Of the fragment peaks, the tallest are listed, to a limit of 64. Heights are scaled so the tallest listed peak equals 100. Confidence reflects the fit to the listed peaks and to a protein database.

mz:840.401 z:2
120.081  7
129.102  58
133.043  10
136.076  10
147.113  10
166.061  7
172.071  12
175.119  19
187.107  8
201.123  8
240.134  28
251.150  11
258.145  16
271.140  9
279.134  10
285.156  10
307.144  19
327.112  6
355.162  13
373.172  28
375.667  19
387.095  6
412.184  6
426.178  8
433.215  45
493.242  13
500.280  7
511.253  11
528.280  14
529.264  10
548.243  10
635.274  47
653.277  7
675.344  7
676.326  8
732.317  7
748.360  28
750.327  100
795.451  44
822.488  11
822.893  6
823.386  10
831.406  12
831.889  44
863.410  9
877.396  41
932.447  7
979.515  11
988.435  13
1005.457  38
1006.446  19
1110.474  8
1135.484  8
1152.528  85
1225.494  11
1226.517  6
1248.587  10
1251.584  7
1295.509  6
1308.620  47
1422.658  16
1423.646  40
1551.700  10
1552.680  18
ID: KENGVFQEISN(deam)NSGR
Reliability: almost certain
Lower-ranked matches: none
Modifications: deamidation on N11
Elemental formula: C69H110N22O27
Calculated monoisotopic mass: 1678.7911 Da
Bonds covered: 12 of 14
Measured neutral mass: 1678.787 Da
Residues the ladder does not order: N12-G14
Marked peaks:
120.081  7 <immonium F>
129.102  58 <none>
133.043  10 <none>
136.076  10 <none>
147.113  10 <none>
166.061  7 <none>
172.071  12 <internal NG>
175.119  19 <y1+>
187.107  8 <none>
201.123  8 <internal IS>
240.134  28 <b2-H2O+>
251.150  11 <none>
258.145  16 <b2+>
271.140  9 <internal NGV>
279.134  10 <none>
285.156  10 <none>
307.144  19 <none>
327.112  6 <none>
355.162  13 <b3-NH3+>
373.172  28 <none>
375.667  19 <none>
387.095  6 <none>
412.184  6 <b4-NH3+>
426.178  8 <none>
433.215  45 <y4+>
493.242  13 <none>
500.280  7 <a5+>
511.253  11 <b5-NH3+>
528.280  14 <b5+>
529.264  10 <none>
548.243  10 <y5+>
635.274  47 <y6+>
653.277  7 <none>
675.344  7 <b6+>
676.326  8 <none>
732.317  7 <none>
748.360  28 <y7+>
750.327  100 <none>
795.451  44 <none>
822.488  11 <none>
822.893  6 <none>
823.386  10 <none>
831.406  12 <precursor-H2O++>
831.889  44 <precursor-NH3++>
863.410  9 <none>
877.396  41 <y8+>
932.447  7 <b8+>
979.515  11 <none>
988.435  13 <y9-NH3+>
1005.457  38 <y9+>
1006.446  19 <none>
1110.474  8 <none>
1135.484  8 <none>
1152.528  85 <y10+>
1225.494  11 <none>
1226.517  6 <none>
1248.587  10 <none>
1251.584  7 <y11+>
1295.509  6 <none>
1308.620  47 <y12+>
1422.658  16 <y13+>
1423.646  40 <none>
1551.700  10 <y14+>
1552.680  18 <none>

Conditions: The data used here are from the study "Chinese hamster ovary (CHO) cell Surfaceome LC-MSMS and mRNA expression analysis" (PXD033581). Organism: Cricetulus griseus. The study characterises the cell surface proteome (surfaceome) of Chinese hamster ovary (CHO) production cells by cell surface capture of N-glycoproteins, combined with mRNA expression data, to find growth and survival signaling receptors and ligands. It is a descriptive inventory without experimental groups. Conditions of this sample: strain: CHO cells; material: cells; extract: cell surface capture N-glycopeptides (biotin hydrazide, streptavidin, PNGaseF release). Digestion enzyme: trypsin. For these measurements the instrument was Q Exactive HF-X.